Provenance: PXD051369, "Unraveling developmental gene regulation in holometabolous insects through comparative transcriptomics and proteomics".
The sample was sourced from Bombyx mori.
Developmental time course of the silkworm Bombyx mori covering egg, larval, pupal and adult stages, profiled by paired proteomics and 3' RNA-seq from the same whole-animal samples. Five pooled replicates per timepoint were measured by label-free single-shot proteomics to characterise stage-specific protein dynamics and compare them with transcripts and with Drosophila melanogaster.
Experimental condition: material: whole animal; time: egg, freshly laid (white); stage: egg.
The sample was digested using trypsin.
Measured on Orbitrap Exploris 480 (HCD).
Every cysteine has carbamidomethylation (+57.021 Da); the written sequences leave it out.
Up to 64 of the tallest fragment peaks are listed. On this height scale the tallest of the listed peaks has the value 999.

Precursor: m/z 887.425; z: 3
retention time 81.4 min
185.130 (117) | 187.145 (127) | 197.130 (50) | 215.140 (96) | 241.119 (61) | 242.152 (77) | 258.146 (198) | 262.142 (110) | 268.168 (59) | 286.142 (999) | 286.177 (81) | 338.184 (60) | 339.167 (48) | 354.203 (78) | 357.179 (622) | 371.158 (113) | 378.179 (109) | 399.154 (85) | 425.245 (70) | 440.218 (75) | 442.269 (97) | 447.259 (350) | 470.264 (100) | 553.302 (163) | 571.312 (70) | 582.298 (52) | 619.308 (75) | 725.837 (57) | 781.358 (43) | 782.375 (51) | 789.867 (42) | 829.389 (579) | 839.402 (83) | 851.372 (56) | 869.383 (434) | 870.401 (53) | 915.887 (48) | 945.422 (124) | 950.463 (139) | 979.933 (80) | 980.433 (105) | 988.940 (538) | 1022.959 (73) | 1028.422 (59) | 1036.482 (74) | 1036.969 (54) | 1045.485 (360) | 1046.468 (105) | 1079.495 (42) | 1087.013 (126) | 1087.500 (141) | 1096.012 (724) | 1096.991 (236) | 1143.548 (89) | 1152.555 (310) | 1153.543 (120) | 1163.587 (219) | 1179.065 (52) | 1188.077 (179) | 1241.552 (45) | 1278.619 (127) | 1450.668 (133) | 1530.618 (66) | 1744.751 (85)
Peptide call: DGLALTLSN(-nh3)DVQGDDGRPAYGDGKDK, probability 70%
What each peak is: 185.130 -> int. LA | 187.145 -> int. LT-CO | 197.130 -> int. LT-H2O | 215.140 -> int. LT | 242.152 -> int. GLA | 258.146 -> a3 | 262.142 -> y2 | 268.168 -> int. ALT-H2O | 286.142 -> b3 | 286.177 -> int. ALT | 339.167 -> b4-H2O | 357.179 -> b4 | 399.154 -> int. SN(-nh3)DV | 442.269 -> a5 | 447.259 -> y4 | 470.264 -> b5 | 553.302 -> b6-H2O | 571.312 -> b6 | 582.298 -> y11^2 | 619.308 -> y6 | 725.837 -> y14^2 | 781.358 -> y15-NH3^2 | 782.375 -> y7 | 789.867 -> y15^2 | 839.402 -> y16^2 | 945.422 -> y18^2 | 950.463 -> y9 | 979.933 -> y19-H2O^2 | 980.433 -> y19-NH3^2 | 988.940 -> y19^2 | 1036.482 -> y20-H2O^2 | 1036.969 -> y20-NH3^2 | 1045.485 -> y20^2 | 1087.500 -> y21-NH3^2 | 1096.012 -> y21^2 | 1143.548 -> y22-H2O^2 | 1152.555 -> y22^2 | 1163.587 -> y11 | 1179.065 -> y23-H2O^2 | 1188.077 -> y23^2 | 1278.619 -> y12 | 1450.668 -> y14